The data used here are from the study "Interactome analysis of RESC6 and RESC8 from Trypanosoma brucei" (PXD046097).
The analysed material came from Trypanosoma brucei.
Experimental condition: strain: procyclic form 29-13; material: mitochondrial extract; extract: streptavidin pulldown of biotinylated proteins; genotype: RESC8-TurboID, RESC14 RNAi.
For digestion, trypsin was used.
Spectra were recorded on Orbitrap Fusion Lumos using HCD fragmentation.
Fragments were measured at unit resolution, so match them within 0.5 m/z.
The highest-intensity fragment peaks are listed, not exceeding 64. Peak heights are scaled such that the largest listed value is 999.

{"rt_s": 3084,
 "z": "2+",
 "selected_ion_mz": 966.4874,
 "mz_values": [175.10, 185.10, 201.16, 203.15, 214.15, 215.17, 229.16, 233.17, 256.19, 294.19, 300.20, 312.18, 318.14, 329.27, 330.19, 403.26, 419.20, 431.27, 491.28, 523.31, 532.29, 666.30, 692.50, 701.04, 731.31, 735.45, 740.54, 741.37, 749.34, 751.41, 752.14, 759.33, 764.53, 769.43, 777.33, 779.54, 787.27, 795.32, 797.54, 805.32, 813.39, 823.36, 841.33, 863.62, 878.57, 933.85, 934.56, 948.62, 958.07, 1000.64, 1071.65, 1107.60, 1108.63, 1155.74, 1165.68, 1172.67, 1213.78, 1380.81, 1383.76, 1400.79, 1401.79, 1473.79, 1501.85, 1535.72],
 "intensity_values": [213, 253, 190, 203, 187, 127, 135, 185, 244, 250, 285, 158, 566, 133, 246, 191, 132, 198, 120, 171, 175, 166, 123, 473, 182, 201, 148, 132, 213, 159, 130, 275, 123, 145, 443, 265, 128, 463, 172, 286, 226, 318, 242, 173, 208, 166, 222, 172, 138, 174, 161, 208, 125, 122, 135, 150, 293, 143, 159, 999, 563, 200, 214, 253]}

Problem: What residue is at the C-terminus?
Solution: It is lysine (K).

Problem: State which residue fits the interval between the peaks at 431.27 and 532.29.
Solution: The gap equals 101.02 and corresponds to threonine (T), which has a residue mass of 101.05.

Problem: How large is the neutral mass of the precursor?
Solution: 1930.960 Da, calculated as (m/z − 1.00728) × 2.

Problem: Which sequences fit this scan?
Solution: TTDITPMTAHQLVNDFK
Reliability: almost certain

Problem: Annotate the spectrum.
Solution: a2 = 175.10; b2-18 = 185.10; b2 = 203.15; y2 = 294.19; b3-18 = 300.20; b3 = 318.14; a4 = 403.26; b4 = 431.27; y4 = 523.31; b5 = 532.29; y12^2+ = 701.04; y6 = 735.45; y13^2+ = 751.41; y7 = 863.62; y8 = 1000.64; y9 = 1071.65; y10 = 1172.67; y12-17 = 1383.76; y12 = 1400.79; y12 13C = 1401.79; y13 = 1501.85

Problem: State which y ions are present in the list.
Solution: y2, y4, y6, y7, y8, y9, y10, y12 and y13.

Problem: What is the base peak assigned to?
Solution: The ion y12 gives the peak at m/z 1400.79; it corresponds to the last 12 residues (PMTAHQLVNDFK), charge 1+.

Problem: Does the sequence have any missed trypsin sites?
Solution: None present.